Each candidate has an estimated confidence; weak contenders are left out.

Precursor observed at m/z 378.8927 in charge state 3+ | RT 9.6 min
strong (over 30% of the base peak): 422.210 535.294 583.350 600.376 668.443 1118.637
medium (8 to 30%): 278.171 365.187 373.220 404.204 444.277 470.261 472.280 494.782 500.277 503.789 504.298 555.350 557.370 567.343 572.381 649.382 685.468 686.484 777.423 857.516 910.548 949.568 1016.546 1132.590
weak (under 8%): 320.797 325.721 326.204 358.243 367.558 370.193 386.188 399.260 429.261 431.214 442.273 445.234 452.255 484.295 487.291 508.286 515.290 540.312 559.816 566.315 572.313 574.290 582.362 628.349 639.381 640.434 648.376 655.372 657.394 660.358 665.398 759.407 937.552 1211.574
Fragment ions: y3 +SMK = 365.187 | y4 +G = 422.210 | y5 +I = 535.294 | y6 +L = 648.376 | y7 +E = 777.423 | y9^2+ +TK = 503.789 | b4 = 487.291 | b5 +L = 600.376 | b8 +IGS = 857.516 | b8^2+ = 429.261 | b9^2+ +M = 494.782 | y4-18 = 404.204 | y7-18 = 759.407 | b4-17 = 470.261 | b5-18 = 582.362 | b5-17 = 583.350 | a5 = 572.381 | parent-17^3+ = 373.220 | internal TKEL = 472.280 | y9^2+ iso1 = 504.298
Putative peptide: KTKELIGSMK
Est. probability: 99%
Modified residues: none; Molecular formula: C49H91N13O15S; Calculated mass: 1133.6478 Da; Mass error: +7.4 ppm; Share of listed intensity explained: 47%; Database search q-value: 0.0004; From protein: U3 small nucleolar RNA-associated protein 18 homolog (UTP18, Q9Y5J1); Location: 371-380; Taxon: Homo sapiens; Neutral mass: 1133.656 Da; Residues the ladder does not order: T2-K3

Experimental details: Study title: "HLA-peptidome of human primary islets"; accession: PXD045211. The sample material stems from Homo sapiens. Recorded for this sample: material: pancreatic islets; clinical group: non-diabetic donor; treatment: none (untreated); extract: HLA class I-bound peptides (W6/32 immunoprecipitation). Protease digestion: not performed. Data acquired on timsTOF SCP.